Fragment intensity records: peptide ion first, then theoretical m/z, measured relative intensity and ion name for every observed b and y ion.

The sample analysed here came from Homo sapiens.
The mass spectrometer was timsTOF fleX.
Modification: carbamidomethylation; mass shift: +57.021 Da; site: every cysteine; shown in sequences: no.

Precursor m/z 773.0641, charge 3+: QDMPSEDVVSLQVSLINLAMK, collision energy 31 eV
278.153 0.33 "y2",
375.133 0.35 "b3",
462.274 0.17 "y4",
494.797 0.43 "y9 2+",
558.826 0.13 "y10 2+",
559.218 0.33 "b5",
576.317 0.30 "y5",
615.368 0.38 "y11 2+",
688.261 0.22 "b6",
689.401 0.35 "y6",
708.418 0.34 "y13 2+",
802.486 0.27 "y7",
803.288 0.26 "b7",
889.518 1.00 "y8",
902.356 0.56 "b8",
972.030 0.42 "y18 2+",
988.586 0.46 "y9",
1001.424 0.39 "b9",
1088.456 0.15 "b10",
1116.645 0.34 "y10",
1201.541 0.17 "b11",
1316.761 0.15 "y12",
1329.599 0.09 "b12"

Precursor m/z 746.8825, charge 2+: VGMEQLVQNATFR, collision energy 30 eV
417.180 0.94 "b4",
423.235 0.52 "y3",
494.272 0.81 "y4",
545.239 0.23 "b5",
608.315 0.81 "y5",
658.323 0.66 "b6",
736.374 0.68 "y6",
757.391 1.00 "b7",
835.442 0.67 "y7",
885.450 0.49 "b8",
948.526 0.51 "y8",
999.493 0.80 "b9",
1076.585 0.40 "y9",
1205.627 0.39 "y10",
1336.668 0.43 "y11"

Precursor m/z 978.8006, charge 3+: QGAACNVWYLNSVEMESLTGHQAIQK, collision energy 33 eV
328.162 0.44 "b4",
488.192 0.43 "b5",
587.351 0.27 "y5",
701.304 0.08 "b7",
829.414 0.44 "y15 2+",
882.479 0.31 "y8",
942.978 0.53 "y17 2+",
1024.510 1.00 "y18 2+",
1050.446 0.17 "b9",
1117.549 0.56 "y19 2+",
1167.083 0.36 "y20 2+",
1224.105 0.82 "y21 2+",
1238.555 0.83 "b22 2+"

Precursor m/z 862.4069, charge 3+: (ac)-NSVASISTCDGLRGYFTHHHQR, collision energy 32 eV
343.161 0.13 "b3",
414.198 0.85 "b4",
714.354 0.26 "y5",
815.402 0.45 "y6",
936.433 1.00 "b17 2+",
1086.511 0.60 "y18 2+",
1122.030 0.58 "y19 2+"